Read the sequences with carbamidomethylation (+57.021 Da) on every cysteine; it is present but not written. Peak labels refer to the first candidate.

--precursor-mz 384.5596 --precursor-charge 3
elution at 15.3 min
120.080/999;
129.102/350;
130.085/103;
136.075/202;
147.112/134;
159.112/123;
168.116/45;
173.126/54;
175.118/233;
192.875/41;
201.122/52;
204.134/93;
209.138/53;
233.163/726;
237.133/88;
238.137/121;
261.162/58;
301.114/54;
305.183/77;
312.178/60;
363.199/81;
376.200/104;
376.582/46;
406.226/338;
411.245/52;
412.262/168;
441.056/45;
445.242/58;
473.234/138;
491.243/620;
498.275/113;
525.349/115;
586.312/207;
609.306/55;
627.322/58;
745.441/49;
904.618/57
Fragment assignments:
175.118  y1 +R
411.245  y3 +HV
498.275  y4 +S
627.322  y5 +E
406.226  y7++ +AL
412.262  b4
525.349  b5 +L
609.306  y5-H2O
Proposed peptide: RAIALESHVR 99%
Modified residues: none | Chemical formula: C49H86N18O14 | Calculated monoisotopic mass: 1150.6571 Da | Share of listed intensity explained: 19% | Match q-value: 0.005 | Protein: C2H2-type domain-containing protein (CELE_Y79H2A.3, Q9U1R8) | Residues: 794-803 | Species: Caenorhabditis elegans | Precursor neutral mass: 1150.657 Da | Order not shown by the fragments: R1-I3, H8-V9

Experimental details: Organism of origin: Caenorhabditis elegans. Experimental condition: material: embryos; treatment: heat stress (26 °C); extract: GFP-Trap immunoprecipitation. Digestion was done with trypsin. Recorded with HCD fragmentation (instrument: Orbitrap Exploris 480).